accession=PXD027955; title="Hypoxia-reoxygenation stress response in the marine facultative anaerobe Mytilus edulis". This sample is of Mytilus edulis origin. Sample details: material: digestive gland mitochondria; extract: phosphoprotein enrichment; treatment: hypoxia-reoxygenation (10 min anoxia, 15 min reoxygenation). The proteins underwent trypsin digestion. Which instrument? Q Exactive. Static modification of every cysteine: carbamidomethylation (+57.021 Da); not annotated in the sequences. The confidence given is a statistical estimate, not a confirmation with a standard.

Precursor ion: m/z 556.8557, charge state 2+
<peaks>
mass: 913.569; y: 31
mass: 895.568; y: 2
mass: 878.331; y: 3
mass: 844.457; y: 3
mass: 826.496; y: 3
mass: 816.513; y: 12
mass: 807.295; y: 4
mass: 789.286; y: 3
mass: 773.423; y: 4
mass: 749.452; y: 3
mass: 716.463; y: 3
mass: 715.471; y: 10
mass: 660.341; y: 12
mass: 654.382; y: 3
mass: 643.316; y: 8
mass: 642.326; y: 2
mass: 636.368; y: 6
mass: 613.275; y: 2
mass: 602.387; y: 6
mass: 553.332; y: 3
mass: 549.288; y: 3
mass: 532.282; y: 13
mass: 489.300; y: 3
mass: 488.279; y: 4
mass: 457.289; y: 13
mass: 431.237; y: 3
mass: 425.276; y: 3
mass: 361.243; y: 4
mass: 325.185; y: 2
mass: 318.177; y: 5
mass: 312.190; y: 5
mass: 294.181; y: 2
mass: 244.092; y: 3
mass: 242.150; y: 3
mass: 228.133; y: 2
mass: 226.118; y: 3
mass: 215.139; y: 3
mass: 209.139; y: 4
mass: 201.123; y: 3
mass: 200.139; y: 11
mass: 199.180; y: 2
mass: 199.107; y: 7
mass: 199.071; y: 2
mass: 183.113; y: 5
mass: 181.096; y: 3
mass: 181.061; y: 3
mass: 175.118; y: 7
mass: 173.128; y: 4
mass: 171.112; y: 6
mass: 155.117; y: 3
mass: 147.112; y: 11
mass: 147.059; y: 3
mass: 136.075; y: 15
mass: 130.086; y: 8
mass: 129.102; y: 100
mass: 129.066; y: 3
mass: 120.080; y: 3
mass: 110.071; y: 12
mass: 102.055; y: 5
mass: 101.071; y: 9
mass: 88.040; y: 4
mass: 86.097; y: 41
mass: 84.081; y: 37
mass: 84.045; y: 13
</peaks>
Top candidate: AKPTLLQTIK (99%)
PTMs: none
Formula: C51H93N13O14
Theoretical neutral mass: 1111.6965 Da
Intensity explained: 64%
Bond coverage: 7 of 9
Protein match: Mitochondrial proton/calcium exchanger protein (MEDL_37658, A0A8S3T1Q3)
Protein positions: 158-167
Observed mass: 1111.697 Da
Order not shown by the fragments: A1-K2, T8-I9
Peaks accounted for: 84.05 = imm(Q-NH3), 84.08 = imm(K-NH3), 86.10 = imm(L/I), 101.07 = imm(Q), 129.10 = y_1-H2O, 130.09 = y_1-NH3, 147.11 = y_1, 183.11 = b_2-NH3, 200.14 = b_2, 294.18 = PTL-H2O internal, 312.19 = PTL internal, 361.24 = y_3, 425.28 = PTLL internal, 457.29 = y_8++, 489.30 = y_4, 553.33 = PTLLQ internal, 602.39 = y_5, 654.38 = PTLLQT internal, 715.47 = y_6, 816.51 = y_7, 895.57 = y_8-H2O, 913.57 = y_8